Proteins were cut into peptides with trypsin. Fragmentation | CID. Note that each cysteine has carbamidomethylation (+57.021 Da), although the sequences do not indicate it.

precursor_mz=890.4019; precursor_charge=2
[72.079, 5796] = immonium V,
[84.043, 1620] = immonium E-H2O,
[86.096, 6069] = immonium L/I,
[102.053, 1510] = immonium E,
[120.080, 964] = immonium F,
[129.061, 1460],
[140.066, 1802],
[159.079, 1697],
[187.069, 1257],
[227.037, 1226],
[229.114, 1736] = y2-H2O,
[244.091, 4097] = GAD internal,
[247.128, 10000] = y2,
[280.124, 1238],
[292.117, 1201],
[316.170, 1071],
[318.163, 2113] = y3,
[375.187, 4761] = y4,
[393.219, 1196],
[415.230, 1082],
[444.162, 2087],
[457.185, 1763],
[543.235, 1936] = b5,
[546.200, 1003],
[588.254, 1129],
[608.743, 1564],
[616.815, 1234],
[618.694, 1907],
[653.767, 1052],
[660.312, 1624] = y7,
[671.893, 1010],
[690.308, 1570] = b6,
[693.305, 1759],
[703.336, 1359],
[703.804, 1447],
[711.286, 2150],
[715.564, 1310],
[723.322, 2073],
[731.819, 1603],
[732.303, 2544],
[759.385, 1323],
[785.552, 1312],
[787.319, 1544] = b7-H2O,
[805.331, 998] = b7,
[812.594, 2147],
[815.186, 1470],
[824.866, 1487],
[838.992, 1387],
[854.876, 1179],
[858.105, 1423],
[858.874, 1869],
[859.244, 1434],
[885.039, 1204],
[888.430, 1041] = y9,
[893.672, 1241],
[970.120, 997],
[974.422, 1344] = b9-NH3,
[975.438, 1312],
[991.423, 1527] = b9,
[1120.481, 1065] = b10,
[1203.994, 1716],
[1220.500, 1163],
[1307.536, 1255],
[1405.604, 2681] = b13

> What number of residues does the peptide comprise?
Length: 17 residues.

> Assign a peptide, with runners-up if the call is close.
LEQDGFDSVEDAVGADL (0.99)

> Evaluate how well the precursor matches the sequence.
Taking 890.3996 as the calculated m/z, the error equals +2.6 ppm.

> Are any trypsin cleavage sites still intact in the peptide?
No, none.

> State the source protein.
Dihydroorotate dehydrogenase (quinone) (pyrD, I3R8P0), residues 341 to 357.

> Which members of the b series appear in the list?
b5, b6, b7, b9, b10 and b13.